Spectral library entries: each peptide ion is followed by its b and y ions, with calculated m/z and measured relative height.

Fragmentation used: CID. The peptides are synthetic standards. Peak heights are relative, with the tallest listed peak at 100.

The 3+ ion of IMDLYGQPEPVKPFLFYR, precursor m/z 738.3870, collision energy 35
243.129[1] "y3(2+)"
245.132[3] "b2"
338.182[1] "y2"
360.159[9] "b3"
373.205[1] "y5(2+)"
421.732[1] "y6(2+)"
473.243[4] "b4"
485.779[1] "y7(2+)"
535.313[1] "y8(2+)"
583.840[5] "y9(2+)"
598.335[1] "y4"
636.306[9] "b5"
648.361[1] "y10(2+)"
686.352[1] "b12(2+)"
693.328[1] "b6"
696.887[24] "y11(2+)"
745.403[1] "y5"
760.917[3] "y12(2+)"
789.427[65] "y13(2+)"
821.386[6] "b7"
842.456[5] "y6"
864.955[1] "b15(2+)"
870.959[57] "y14(2+)"
918.439[1] "b8"
927.501[18] "y15(2+)"
938.489[1] "b16(2+)"
985.015[100] "y16(2+)"
1047.482[1] "b9"
1050.535[8] "y17(2+)"
1144.534[1] "b10"
1166.672[1] "y9"
1243.603[1] "b11"
1371.698[1] "b12"
1392.767[1] "y11"

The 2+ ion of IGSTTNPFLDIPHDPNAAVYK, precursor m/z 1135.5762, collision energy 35
359.193[1] "b4"
409.245[2] "y3"
460.240[1] "b5"
480.282[1] "y4"
551.319[1] "y5"
556.280[3] "y10(2+)"
574.283[3] "b6"
612.822[1] "y11(2+)"
665.362[1] "y6"
670.336[1] "y12(2+)"
671.336[2] "b7"
697.359[1] "b13(2+)"
762.414[49] "y7"
800.412[2] "y14(2+)"
803.399[2] "b15(2+)"
818.404[4] "b8"
848.938[8] "y15(2+)"
860.420[1] "b16(2+)"
877.441[9] "y8"
905.960[6] "y16(2+)"
931.458[8] "b18(2+)"
931.488[8] "b9"
956.484[4] "y17(2+)"
980.992[4] "b19(2+)"
1007.007[3] "y18(2+)"
1014.500[6] "y9"
1046.515[21] "b10"
1050.523[7] "y19(2+)"
1062.523[6] "b20(2+)"
1079.034[3] "y20(2+)"
1111.553[100] "y10"
1159.599[15] "b11"
1224.637[30] "y11"
1256.652[1] "b12"
1339.664[17] "y12"
1393.711[5] "b13"
1452.748[7] "y13"
1508.738[32] "b14"
1599.817[2] "y14"
1605.791[1] "b15"
1696.869[20] "y15"
1719.834[1] "b16"
1790.871[1] "b17"
1810.912[1] "y16"
1861.908[2] "b18"
1911.960[1] "y17"
1960.976[3] "b19"

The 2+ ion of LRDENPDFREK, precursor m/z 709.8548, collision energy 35
270.192[2] "b2"
276.155[1] "y2"
363.182[1] "b6(2+)"
385.219[6] "b3"
396.206[1] "y6(2+)"
420.696[1] "b7(2+)"
432.257[1] "y3"
453.227[1] "y7(2+)"
494.230[1] "b8(2+)"
514.262[8] "b4"
572.281[5] "b9(2+)"
575.262[1] "y9(2+)"
579.325[71] "y4"
628.305[9] "b5"
636.802[12] "b10(2+)"
653.313[1] "y10(2+)"
694.352[1] "y5"
725.358[1] "b6"
791.405[3] "y6"
840.385[100] "b7"
905.448[7] "y7"
987.453[2] "b8"
1034.490[5] "y8"
1143.554[1] "b9"
1149.517[4] "y9"
1272.597[1] "b10"
1305.618[1] "y10"

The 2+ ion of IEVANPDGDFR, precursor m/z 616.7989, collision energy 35
175.119[1] "y1"
243.134[20] "b2"
305.135[1] "y5(2+)"
322.187[15] "y2"
342.202[11] "b3"
353.661[1] "y6(2+)"
410.683[3] "y7(2+)"
413.239[8] "b4"
437.214[1] "y3"
446.201[1] "y8(2+)"
494.236[6] "y4"
495.736[16] "y9(2+)"
527.282[25] "b5"
560.257[3] "y10(2+)"
609.263[2] "y5"
624.335[1] "b6"
706.315[100] "y6"
739.362[2] "b7"
796.384[1] "b8"
820.358[36] "y7"
891.396[28] "y8"
911.411[10] "b9"
990.464[28] "y9"
1058.479[1] "b10"
1119.506[1] "y10"

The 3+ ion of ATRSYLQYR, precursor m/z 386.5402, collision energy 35
165.100[1] "b3(2+)"
169.595[1] "y2(2+)"
173.092[3] "b2"
175.119[6] "y1"
233.624[8] "y3(2+)"
290.148[27] "b5(2+)"
290.166[27] "y4(2+)"
329.193[8] "b3"
338.182[84] "y2"
346.690[31] "b6(2+)"
371.698[8] "y5(2+)"
410.719[23] "b7(2+)"
416.225[3] "b4"
466.241[100] "y3"
492.251[4] "b8(2+)"
493.264[25] "y7(2+)"
543.788[7] "y8(2+)"
579.289[33] "b5"
579.325[33] "y4"
692.373[9] "b6"
742.388[1] "y5"
820.431[1] "b7"
829.420[1] "y6"

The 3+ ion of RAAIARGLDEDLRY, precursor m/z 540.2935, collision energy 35
182.081[1] "y1"
226.137[1] "y3(2+)"
228.146[1] "b2"
242.156[1] "b5(2+)"
299.183[1] "b3"
320.206[2] "b6(2+)"
338.182[1] "y2"
348.717[1] "b7(2+)"
405.259[1] "b8(2+)"
405.685[1] "y6(2+)"
412.267[1] "b4"
451.266[37] "y3"
462.227[1] "y7(2+)"
462.772[20] "b9(2+)"
483.304[1] "b5"
490.738[1] "y8(2+)"
527.294[2] "b10(2+)"
566.293[1] "y4"
568.788[1] "y9(2+)"
584.807[100] "b11(2+)"
604.307[1] "y10(2+)"
639.405[1] "b6"
641.349[2] "b12(2+)"
660.849[1] "y11(2+)"
695.336[4] "y5"
696.367[2] "y12(2+)"
696.426[2] "b7"
719.400[1] "b13(2+)"
731.886[2] "y13(2+)"
809.510[1] "b8"
810.363[1] "y6"
923.447[1] "y7"
924.537[1] "b9"
980.468[1] "y8"
1053.580[1] "b10"

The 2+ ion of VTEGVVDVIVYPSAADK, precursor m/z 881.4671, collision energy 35
262.140[1] "y2"
330.166[1] "b3"
333.177[2] "y3"
387.187[2] "b4"
404.214[1] "y4"
482.261[1] "y9(2+)"
486.256[8] "b5"
491.246[2] "y5"
585.324[8] "b6"
588.299[59] "y6"
589.309[12] "y11(2+)"
638.843[1] "y12(2+)"
688.377[1] "y13(2+)"
700.351[12] "b7"
751.362[100] "y7"
781.409[20] "y15(2+)"
799.420[22] "b8"
831.933[1] "y16(2+)"
850.430[63] "y8"
912.504[30] "b9"
963.515[70] "y9"
1011.572[42] "b10"
1062.583[15] "y10"
1174.635[28] "b11"
1177.610[38] "y11"
1271.688[1] "b12"
1276.678[39] "y12"
1358.720[1] "b13"
1375.747[2] "y13"
1429.757[2] "b14"
1432.768[4] "y14"
1500.794[2] "b15"
1561.811[1] "y15"
1615.821[1] "b16"
1662.859[1] "y16"

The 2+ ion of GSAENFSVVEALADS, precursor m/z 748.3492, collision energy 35
216.098[1] "b3"
221.077[2] "y2"
292.114[19] "y3"
345.140[7] "b4"
405.198[7] "y4"
459.183[5] "b5"
476.235[11] "y5"
605.278[42] "y6"
606.252[39] "b6"
693.284[20] "b7"
704.346[100] "y7"
792.352[60] "b8"
803.415[13] "y8"
890.447[48] "y9"
891.421[54] "b9"
1020.463[26] "b10"
1037.515[8] "y10"
1091.500[19] "b11"
1151.558[12] "y11"
1204.584[57] "b12"
1275.622[20] "b13"
1280.600[2] "y12"
1351.638[1] "y13"
1390.649[1] "b14"

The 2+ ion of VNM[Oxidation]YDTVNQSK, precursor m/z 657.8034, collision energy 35
214.119[11] "b2"
234.145[13] "y2"
288.161[1] "y5(2+)"
338.685[1] "y6(2+)"
361.154[22] "b3"
362.203[13] "y3"
476.246[78] "y4"
524.217[14] "b4"
551.248[76] "y9(2+)"
575.315[25] "y5"
608.269[86] "y10(2+)"
639.244[25] "b5"
676.362[48] "y6"
740.292[8] "b6"
791.389[74] "y7"
839.360[25] "b7"
953.403[7] "b8"
954.453[100] "y8"
1081.462[14] "b9"
1101.488[44] "y9"
1168.494[5] "b10"
1215.531[1] "y10"

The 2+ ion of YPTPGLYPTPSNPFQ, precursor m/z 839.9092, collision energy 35
261.123[1] "b2"
294.145[2] "y2"
362.171[4] "b3"
391.198[45] "y3"
459.224[1] "b4"
505.241[7] "y4"
516.245[2] "b5"
592.273[1] "y5"
629.329[35] "b6"
689.325[63] "y6"
790.373[4] "y7"
792.393[100] "b7"
887.426[77] "y8"
889.445[11] "b8"
990.493[90] "b9"
1050.489[30] "y9"
1087.546[1] "b10"
1163.573[2] "y10"
1174.578[12] "b11"
1220.595[1] "y11"
1288.621[100] "b12"
1317.647[6] "y12"
1385.674[1] "b13"
1418.695[1] "y13"
1515.748[2] "y14"
1532.742[18] "b14"

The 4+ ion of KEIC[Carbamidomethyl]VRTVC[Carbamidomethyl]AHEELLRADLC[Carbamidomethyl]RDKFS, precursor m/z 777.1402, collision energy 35
253.118[1] "y2"
258.145[1] "b2"
262.815[1] "b6(3+)"
266.133[1] "b4(2+)"
271.462[1] "y6(3+)"
309.157[1] "y7(3+)"
371.178[1] "y9(3+)"
371.229[1] "b3"
381.213[2] "y3"
382.863[1] "b9(3+)"
406.542[1] "b10(3+)"
423.212[1] "y10(3+)"
444.242[1] "b7(2+)"
452.229[1] "b11(3+)"
460.907[1] "y11(3+)"
463.232[2] "y7(2+)"
493.776[1] "b8(2+)"
495.243[1] "b12(3+)"
496.240[1] "y4"
520.745[1] "y8(2+)"
531.260[1] "b4"
538.257[1] "b13(3+)"
541.615[3] "y13(3+)"
556.264[1] "y9(2+)"
575.952[1] "b14(3+)"
584.630[1] "y14(3+)"
609.310[2] "b10(2+)"
613.647[2] "b15(3+)"
630.316[7] "y15(3+)"
630.328[7] "b5"
634.314[2] "y10(2+)"
652.341[2] "y5"
665.680[2] "b16(3+)"
677.840[11] "b11(2+)"
689.359[3] "b17(3+)"
707.339[2] "y17(3+)"
727.702[10] "b18(3+)"
740.361[6] "y18(3+)"
742.361[27] "b12(2+)"
747.398[12] "y12(2+)"
765.396[12] "b19(3+)"
786.429[1] "b6"
806.882[4] "b13(2+)"
811.920[14] "y13(2+)"
812.372[14] "y6"
818.740[1] "b20(3+)"
826.078[5] "y20(3+)"
863.424[4] "b14(2+)"
870.774[2] "b21(3+)"
876.441[17] "y14(2+)"
887.477[1] "b7"
912.444[29] "y22(3+)"
919.966[6] "b15(2+)"
925.456[15] "y7"
944.970[14] "y15(2+)"
951.814[7] "b23(3+)"
980.489[5] "y16(2+)"
986.545[2] "b8"
993.153[100] "y24(3+)"
998.017[2] "b16(2+)"
1033.535[2] "b17(2+)"
1040.483[1] "y8"
1060.504[7] "y17(2+)"
1091.049[3] "b18(2+)"
1110.038[1] "y18(2+)"
1111.520[3] "y9"
1146.576[1] "b9"
1147.591[1] "b19(2+)"
1160.562[3] "y19(2+)"
1217.613[2] "b10"
1227.606[1] "b20(2+)"
1238.613[1] "y20(2+)"
1267.621[1] "y10"
1305.657[1] "b21(2+)"
1354.672[1] "b11"
1363.170[1] "b22(2+)"
1368.162[1] "y22(2+)"
1424.704[1] "y23(2+)"
1483.714[1] "b12"
1493.789[1] "y12"
1622.832[1] "y13"
1725.841[1] "b14"

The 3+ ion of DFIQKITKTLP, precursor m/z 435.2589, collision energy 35
229.155[1] "y2"
263.103[25] "b2"
280.176[3] "y5(2+)"
316.674[2] "b5(2+)"
330.202[2] "y3"
336.718[2] "y6(2+)"
373.216[6] "b6(2+)"
376.187[7] "b3"
400.766[7] "y7(2+)"
423.740[14] "b7(2+)"
458.297[4] "y4"
464.795[27] "y8(2+)"
487.787[1] "b8(2+)"
504.245[4] "b4"
521.337[100] "y9(2+)"
538.311[2] "b9(2+)"
559.345[24] "y5"
594.853[34] "b10(2+)"
594.871[34] "y10(2+)"
632.340[8] "b5"
672.429[3] "y6"
745.424[2] "b6"
800.524[1] "y7"
846.472[2] "b7"
928.583[1] "y8"
974.567[1] "b8"
1075.615[1] "b9"

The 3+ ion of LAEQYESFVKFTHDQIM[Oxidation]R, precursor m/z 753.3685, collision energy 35
218.123[1] "y3(2+)"
282.152[1] "y4(2+)"
314.171[5] "b3"
322.154[2] "y2"
408.195[4] "y6(2+)"
435.238[2] "y3"
442.230[7] "b4"
458.719[3] "y7(2+)"
532.253[9] "y8(2+)"
563.297[15] "y4"
596.301[10] "y9(2+)"
598.303[1] "b10(2+)"
605.293[8] "b5"
645.835[11] "y10(2+)"
671.838[3] "b11(2+)"
678.324[11] "y5"
719.369[12] "y11(2+)"
722.361[12] "b12(2+)"
734.336[9] "b6"
762.885[18] "y12(2+)"
790.891[5] "b13(2+)"
815.383[11] "y6"
821.368[4] "b7"
827.406[49] "y13(2+)"
848.404[12] "b14(2+)"
908.938[100] "y14(2+)"
912.434[1] "b15(2+)"
916.431[5] "y7"
968.436[4] "b8"
972.967[61] "y15(2+)"
1037.489[85] "y16(2+)"
1042.493[4] "b17(2+)"
1063.499[5] "y8"
1067.504[6] "b9"
1191.594[1] "y9"
1195.599[1] "b10"
1290.662[1] "y10"
1342.668[2] "b11"
1443.715[2] "b12"
1580.774[1] "b13"